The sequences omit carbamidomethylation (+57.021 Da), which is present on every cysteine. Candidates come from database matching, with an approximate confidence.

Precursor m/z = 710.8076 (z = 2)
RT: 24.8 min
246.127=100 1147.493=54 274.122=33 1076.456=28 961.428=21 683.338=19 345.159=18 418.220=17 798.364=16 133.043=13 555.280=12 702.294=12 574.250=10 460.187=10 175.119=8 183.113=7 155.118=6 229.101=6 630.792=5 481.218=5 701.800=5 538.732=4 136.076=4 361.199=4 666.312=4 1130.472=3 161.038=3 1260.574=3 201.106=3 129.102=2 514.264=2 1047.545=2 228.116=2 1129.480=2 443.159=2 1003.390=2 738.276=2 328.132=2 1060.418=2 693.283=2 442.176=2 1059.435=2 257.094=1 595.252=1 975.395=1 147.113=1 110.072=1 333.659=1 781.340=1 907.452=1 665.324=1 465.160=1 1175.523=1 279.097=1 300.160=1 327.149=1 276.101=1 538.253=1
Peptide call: CLADYDQHGWR (confident)
Modified residues: only the fixed ones
Monoisotopic mass: 1419.5990 Da
Precursor mass error: +1.2 ppm
Explained intensity: 90%
Protein: 4-hydroxyphenylacetate 3-monooxygenase, oxygenase component (hpaB, A0A6L9JNE8)
Taxon: Photorhabdus laumondii
Observed mass: 1419.601 Da
Annotated peaks:
246.127=100 [a2] 1147.493=54 [y9] 274.122=33 [b2] 1076.456=28 [y8] 961.428=21 [y7] 683.338=19 [y5] 345.159=18 [b3] 418.220=17 [y3] 798.364=16 [y6] 133.043=13 [a1] 555.280=12 [y4] 702.294=12 [precursor-NH3(2+)] 574.250=10 [y9(2+)] 460.187=10 [b4] 175.119=8 [y1] 183.113=7 [unassigned] 155.118=6 [unassigned] 229.101=6 [unassigned] 630.792=5 [y10(2+)] 481.218=5 [y7(2+)] 701.800=5 [precursor-H2O(2+)] 538.732=4 [y8(2+)] 136.076=4 [imm. Y] 361.199=4 [y2] 666.312=4 [y5-NH3] 1130.472=3 [y9-NH3] 161.038=3 [unassigned] 1260.574=3 [y10] 201.106=3 [unassigned] 129.102=2 [unassigned] 514.264=2 [unassigned] 1047.545=2 [unassigned] 228.116=2 [unassigned] 1129.480=2 [y9-H2O] 443.159=2 [unassigned] 1003.390=2 [b8] 738.276=2 [b6] 328.132=2 [unassigned] 1060.418=2 [b9] 693.283=2 [unassigned] 442.176=2 [b4-H2O] 1059.435=2 [y8-NH3] 257.094=1 [unassigned] 595.252=1 [unassigned] 975.395=1 [a8] 147.113=1 [unassigned] 110.072=1 [imm. H] 333.659=1 [y5-NH3(2+)] 781.340=1 [y6-NH3] 907.452=1 [unassigned] 665.324=1 [unassigned] 465.160=1 [int(ADYD)] 1175.523=1 [unassigned] 279.097=1 [int(DY)] 300.160=1 [int(LAD)] 327.149=1 [b3-H2O] 276.101=1 [unassigned] 538.253=1 [y4-NH3]

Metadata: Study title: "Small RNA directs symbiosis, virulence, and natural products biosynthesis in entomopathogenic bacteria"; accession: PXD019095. The sample under study is from Photorhabdus laumondii. Digestion enzyme: trypsin. Which instrument? Q Exactive.